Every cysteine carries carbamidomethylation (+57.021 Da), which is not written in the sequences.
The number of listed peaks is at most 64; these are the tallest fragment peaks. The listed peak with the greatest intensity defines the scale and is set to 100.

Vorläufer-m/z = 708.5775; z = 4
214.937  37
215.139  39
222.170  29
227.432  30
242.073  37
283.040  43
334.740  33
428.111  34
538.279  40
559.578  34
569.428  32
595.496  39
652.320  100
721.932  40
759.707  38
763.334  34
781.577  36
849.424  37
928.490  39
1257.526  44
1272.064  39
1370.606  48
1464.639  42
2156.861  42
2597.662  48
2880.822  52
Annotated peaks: {"538.28": "b5+", "652.32": "b6+", "1257.53": "y10+", "1370.61": "y11+"}
Hits:
  HIMGVNVSEYMSLLMEEDEDAYKK 60%
Precursor neutral mass: 2830.281 Da

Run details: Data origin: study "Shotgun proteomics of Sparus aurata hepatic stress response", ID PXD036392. Derived from Sparus aurata. Sample conditions: material: liver; trial: overcrowding; time: 54 days. Proteolytic enzyme: trypsin. The experiment used Q Exactive as its mass spectrometer.